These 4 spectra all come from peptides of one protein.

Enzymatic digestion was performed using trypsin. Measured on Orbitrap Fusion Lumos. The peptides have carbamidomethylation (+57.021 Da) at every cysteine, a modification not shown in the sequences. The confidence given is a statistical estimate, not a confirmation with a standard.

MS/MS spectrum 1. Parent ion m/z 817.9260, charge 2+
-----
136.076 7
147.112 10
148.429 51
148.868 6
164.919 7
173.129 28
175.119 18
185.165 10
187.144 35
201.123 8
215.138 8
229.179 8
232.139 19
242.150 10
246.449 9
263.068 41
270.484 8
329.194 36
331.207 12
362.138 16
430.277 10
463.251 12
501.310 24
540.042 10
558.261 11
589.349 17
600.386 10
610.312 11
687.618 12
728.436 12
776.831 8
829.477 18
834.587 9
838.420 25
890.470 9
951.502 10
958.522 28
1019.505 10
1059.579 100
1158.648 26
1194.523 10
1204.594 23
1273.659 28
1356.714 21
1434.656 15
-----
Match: TIM(+15.99)DVTETQVAVVGR
Posterior probability: 99%
Fragment matches:
int(VT-CO): 173.13
y1: 175.12
a2: 187.14
int(VT): 201.12
b2: 215.14
y2: 232.14
int(M(+15.99)D): 263.07
y3: 331.21
int(M(+15.99)DV): 362.14
y4: 430.28
y5: 501.31
b5-H2O: 558.26
y6: 600.39
y7: 728.44
y8: 829.48
y9: 958.52
y10: 1059.58
y11: 1158.65
y12: 1273.66
y13-CH4SO: 1356.71
Probably mixed in: GSTGQGQESVDFLPGR, 2+, precursor 817.89. Ions: y3 329.19, y8 890.47, y9 1019.51, y11 1204.59

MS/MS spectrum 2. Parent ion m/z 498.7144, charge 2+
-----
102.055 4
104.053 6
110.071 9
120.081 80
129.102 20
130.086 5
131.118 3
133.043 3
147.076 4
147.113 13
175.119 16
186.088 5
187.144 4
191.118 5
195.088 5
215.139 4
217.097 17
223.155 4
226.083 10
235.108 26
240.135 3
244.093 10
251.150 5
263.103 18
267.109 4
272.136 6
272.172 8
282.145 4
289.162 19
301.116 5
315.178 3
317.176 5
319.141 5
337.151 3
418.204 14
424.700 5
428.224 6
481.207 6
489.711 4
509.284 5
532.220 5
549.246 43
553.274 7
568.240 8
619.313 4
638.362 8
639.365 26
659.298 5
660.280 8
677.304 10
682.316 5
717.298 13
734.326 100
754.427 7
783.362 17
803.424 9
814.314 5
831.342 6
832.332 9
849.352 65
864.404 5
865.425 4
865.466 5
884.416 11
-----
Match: FDGQMENR
Posterior probability: 99%
Fragment matches:
imm(E): 102.06
imm(M): 104.05
imm(F): 120.08
y1: 175.12
int(GQ): 186.09
int(EN-H2O): 226.08
a2: 235.11
int(EN): 244.09
b2: 263.10
y2-NH3: 272.14
y2: 289.16
int(DGQ): 301.12
y3: 418.20
prec-H2O++: 489.71
y4-NH3: 532.22
y4: 549.25
y5-H2O: 659.30
y5-NH3: 660.28
y5: 677.30
y6-NH3: 717.30
y6: 734.33
y7-H2O: 831.34
y7-NH3: 832.33
y7: 849.35

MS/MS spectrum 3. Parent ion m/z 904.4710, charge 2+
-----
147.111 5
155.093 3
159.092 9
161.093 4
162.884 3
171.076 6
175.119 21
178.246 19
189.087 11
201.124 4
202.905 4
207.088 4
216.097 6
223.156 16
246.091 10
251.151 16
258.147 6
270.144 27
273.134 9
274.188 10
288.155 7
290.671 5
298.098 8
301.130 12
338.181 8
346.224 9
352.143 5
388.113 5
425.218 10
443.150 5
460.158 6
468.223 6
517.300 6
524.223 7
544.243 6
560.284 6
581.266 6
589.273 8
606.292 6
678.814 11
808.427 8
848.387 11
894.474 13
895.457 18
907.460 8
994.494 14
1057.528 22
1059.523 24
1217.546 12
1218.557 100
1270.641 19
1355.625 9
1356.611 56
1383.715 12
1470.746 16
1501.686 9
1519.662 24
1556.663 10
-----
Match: VTHSIYLSSITPGNYR
Posterior probability: 99%
Fragment matches:
y1: 175.12
b2: 201.12
b3: 338.18
b4: 425.22
y5-NH3: 589.27
y5: 606.29
prec-H2O++: 895.46
y8: 907.46
y9: 994.49
y11: 1270.64
y12: 1383.72
b14: 1470.75

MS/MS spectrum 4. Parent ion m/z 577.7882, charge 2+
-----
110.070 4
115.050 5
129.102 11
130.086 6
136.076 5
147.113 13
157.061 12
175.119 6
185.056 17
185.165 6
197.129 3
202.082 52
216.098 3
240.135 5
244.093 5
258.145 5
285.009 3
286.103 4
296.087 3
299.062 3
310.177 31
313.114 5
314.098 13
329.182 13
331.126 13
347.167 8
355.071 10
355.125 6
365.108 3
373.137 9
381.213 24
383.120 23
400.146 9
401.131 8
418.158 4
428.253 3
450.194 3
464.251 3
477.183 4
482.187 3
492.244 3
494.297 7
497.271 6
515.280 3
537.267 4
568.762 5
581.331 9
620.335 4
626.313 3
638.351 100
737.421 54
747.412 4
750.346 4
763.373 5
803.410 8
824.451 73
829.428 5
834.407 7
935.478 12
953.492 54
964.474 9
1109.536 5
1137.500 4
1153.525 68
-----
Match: SNESVGSLAYK
Posterior probability: 99%
Fragment matches:
y1-H2O: 129.10
y1-NH3: 130.09
imm(Y): 136.08
y1: 147.11
b2-NH3: 185.06
b2: 202.08
int(NE-CO): 216.10
int(GSL-H2O): 240.14
int(NE): 244.09
int(GSL): 258.15
y2: 310.18
b3-H2O: 313.11
b3-NH3: 314.10
int(GSLA): 329.18
b3: 331.13
y3: 381.21
b4-H2O: 400.15
b4-NH3: 401.13
b4: 418.16
y4: 494.30
y5: 581.33
y6-H2O: 620.34
y6: 638.35
y7: 737.42
y8: 824.45
y9-H2O: 935.48
y9: 953.49

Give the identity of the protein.
Uncharacterized protein (g.16397, A0A1B6FN05, Cuerna arida).

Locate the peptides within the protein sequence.
VTHSIYLSSITPGNYR (52-67), FDGQMENR (113-120), TIMDVTETQVAVVGR (187-201), SNESVGSLAYK (242-252).

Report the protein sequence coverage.
The coverage comes to 50 of 309 residues, or 16%.